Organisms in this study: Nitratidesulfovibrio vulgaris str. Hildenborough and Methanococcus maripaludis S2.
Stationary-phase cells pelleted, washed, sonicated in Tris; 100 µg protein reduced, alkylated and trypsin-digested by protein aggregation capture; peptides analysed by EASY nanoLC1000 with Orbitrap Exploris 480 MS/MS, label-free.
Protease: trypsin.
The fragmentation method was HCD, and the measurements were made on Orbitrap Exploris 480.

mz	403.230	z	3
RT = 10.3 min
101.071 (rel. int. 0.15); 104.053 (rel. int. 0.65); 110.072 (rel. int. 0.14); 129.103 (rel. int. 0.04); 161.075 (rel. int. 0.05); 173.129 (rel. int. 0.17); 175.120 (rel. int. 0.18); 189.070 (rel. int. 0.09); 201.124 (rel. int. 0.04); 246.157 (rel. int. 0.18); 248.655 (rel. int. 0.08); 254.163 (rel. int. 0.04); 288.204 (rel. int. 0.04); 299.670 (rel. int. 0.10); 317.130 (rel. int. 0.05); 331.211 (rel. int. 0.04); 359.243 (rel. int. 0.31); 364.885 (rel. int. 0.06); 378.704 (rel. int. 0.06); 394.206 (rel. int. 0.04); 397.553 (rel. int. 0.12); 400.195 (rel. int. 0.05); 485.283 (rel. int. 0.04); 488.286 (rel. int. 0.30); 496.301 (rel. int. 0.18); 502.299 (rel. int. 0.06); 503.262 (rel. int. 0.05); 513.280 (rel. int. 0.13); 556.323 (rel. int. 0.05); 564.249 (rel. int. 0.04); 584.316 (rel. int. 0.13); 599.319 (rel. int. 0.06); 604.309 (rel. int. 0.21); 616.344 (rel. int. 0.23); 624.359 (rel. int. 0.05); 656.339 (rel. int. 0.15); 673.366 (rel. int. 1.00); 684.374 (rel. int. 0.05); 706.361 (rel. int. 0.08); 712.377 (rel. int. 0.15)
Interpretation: DRAGLAQHIAR
Conf.: 99%
PTMs: none
Elemental formula: C50H86N20O15
Explained intensity: 35%
Residues the ladder does not order: R2-G4
Fragment assignments:
immonium Q: 101.071
immonium H: 110.072
y1: 175.120
y2: 246.157
y4 2+: 248.655
y3: 359.243
y10 3+: 364.885
prec-NH3 3+: 397.553
b4: 400.195
a5: 485.283
y4: 496.301
b5: 513.280
a6: 556.323
b6: 584.316
y5: 624.359
b7: 712.377
Probably mixed in: MGQELAR (2+, m/z 402.71): b2 189.070, b3 317.130, y4 488.286, y5 616.344, y6 673.366